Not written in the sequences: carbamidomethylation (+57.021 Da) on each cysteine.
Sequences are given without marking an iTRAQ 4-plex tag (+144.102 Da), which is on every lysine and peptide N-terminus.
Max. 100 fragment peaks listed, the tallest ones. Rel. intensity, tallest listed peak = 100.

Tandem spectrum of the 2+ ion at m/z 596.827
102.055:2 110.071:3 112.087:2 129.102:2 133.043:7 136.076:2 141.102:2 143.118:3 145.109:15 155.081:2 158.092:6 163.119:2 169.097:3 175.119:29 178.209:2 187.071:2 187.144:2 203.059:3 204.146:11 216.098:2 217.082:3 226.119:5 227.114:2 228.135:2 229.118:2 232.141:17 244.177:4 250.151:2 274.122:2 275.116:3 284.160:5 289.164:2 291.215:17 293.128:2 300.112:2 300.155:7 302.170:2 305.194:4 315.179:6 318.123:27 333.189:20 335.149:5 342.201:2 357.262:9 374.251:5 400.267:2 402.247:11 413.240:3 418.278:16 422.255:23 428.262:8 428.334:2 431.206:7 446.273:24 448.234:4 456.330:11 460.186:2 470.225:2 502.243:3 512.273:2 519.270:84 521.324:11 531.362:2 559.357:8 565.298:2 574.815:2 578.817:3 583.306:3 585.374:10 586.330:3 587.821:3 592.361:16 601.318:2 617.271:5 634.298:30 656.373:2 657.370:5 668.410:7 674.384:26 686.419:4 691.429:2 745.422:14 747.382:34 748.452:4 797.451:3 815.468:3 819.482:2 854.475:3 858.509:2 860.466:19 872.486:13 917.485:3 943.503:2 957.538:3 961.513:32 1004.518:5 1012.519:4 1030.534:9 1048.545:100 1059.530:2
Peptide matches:
1. STLIDALCR, 99%
Modifications: only the fixed ones | Explained intensity: 57% | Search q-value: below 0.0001 | Protein match: Tripeptidyl-peptidase 2 (Tpp2, Q64514) | Position in protein: 1131-1139 | Taxon: Mus musculus | Precursor neutral mass: 1191.639 Da | Order not fixed by the main ion series: none
What each peak is:
  519.270 y4
  747.382 y6
  961.513 y8
  634.298 y5
  175.119 y1
  318.123 y2-17
  674.384 b5
  446.273 b3
  333.189 b2
  860.466 y7
  232.141 b1
  418.278 a3
  145.109 whole tag
  745.422 b6
  204.146 a1
  559.357 b4
  428.262 b3-18
  133.043 imm C(cam)
  431.206 y3-17
  300.155 int(IDA)
  315.179 b2-18
  158.092 y1-17
  617.271 y5-17
  335.149 y2
  305.194 a2
  448.234 y3
  413.240 int(LIDA)
  587.821 precursor-18^2
  502.243 y4-17
  943.503 y8-18
  112.087 imm R-17
  342.201 int(LID)
  656.373 b5-18
  531.362 a4
  274.122 int(LC)
  858.509 b7
  187.071 int(DA)
  229.118 int(ID)
  460.186 int(DALC)

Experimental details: The sample derives from Mus musculus. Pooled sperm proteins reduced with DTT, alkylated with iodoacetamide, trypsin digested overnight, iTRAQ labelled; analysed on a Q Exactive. Sample details: material: sperm; itraq mix: Cmtm4 knockout and wild type. The sample was digested using trypsin. Tandem mass spectra were obtained on Q Exactive.